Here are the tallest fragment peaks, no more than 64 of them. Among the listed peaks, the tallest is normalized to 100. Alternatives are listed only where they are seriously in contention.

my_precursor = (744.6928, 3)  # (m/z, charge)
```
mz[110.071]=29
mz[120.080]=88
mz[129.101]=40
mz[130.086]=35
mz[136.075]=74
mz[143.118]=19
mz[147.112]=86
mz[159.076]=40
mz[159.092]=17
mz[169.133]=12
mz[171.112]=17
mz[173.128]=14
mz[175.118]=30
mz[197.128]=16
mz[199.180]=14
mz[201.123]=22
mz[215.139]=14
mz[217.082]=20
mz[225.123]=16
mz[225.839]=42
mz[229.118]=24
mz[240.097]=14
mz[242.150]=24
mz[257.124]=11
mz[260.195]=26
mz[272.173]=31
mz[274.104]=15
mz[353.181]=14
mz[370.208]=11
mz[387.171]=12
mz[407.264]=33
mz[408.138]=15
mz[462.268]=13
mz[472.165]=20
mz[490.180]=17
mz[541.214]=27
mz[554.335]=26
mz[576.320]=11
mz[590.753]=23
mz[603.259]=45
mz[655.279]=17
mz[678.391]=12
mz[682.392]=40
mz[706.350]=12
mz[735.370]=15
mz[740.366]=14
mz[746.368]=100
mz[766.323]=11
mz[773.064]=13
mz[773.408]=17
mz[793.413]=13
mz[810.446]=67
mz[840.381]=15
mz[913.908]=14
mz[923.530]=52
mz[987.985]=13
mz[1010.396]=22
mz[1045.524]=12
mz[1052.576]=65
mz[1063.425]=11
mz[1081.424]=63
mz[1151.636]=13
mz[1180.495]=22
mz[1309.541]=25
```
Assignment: (cam)-TDSEIYEDAVELQQFFIK
Assignment confidence: 35%
Other candidates: TDSE(cam)IYEDAVELQQFFIK, 20%; TD(cam)SEIYEDAVELQQFFIK, 15%; another sequence or form, 30%
The doubt is over which residue is modified.
Marked peaks under the best match: immonium F (120.080), y1-H2O+ (129.101), y1-NH3+ (130.086), immonium Y (136.075), int. AV-CO (143.118), y1+ (147.112), b1+ (159.076), int. AV (171.112), int. VE-CO (201.123), int. SE (217.082), int. VE (229.118), int. LQ (242.150), int. QQ (257.124), y2+ (260.195), b2+ (274.104), int. LQQ (370.208), y3+ (407.264), int. YED (408.138), y7++ (462.268), b4-H2O+ (472.165), b4+ (490.180), y4+ (554.335), y9++ (576.320), b5+ (603.259), y5+ (682.392), b6+ (766.323), y6-NH3+ (793.413), y6+ (810.446), y7+ (923.530), b8+ (1010.396), y8+ (1052.576), b9-H2O+ (1063.425), b9+ (1081.424), y9+ (1151.636), b10+ (1180.495), b11+ (1309.541)

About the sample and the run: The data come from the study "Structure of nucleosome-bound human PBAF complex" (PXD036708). Material from Homo sapiens was analysed. Experimental condition: strain: Expi293F; material: purified recombinant PBAF complex bound to acetylated nucleosome; treatment: DSS cross-linking with ADP-BeF3. The protein sample was treated with trypsin for digestion. Fragmentation: HCD; instrument: Q Exactive.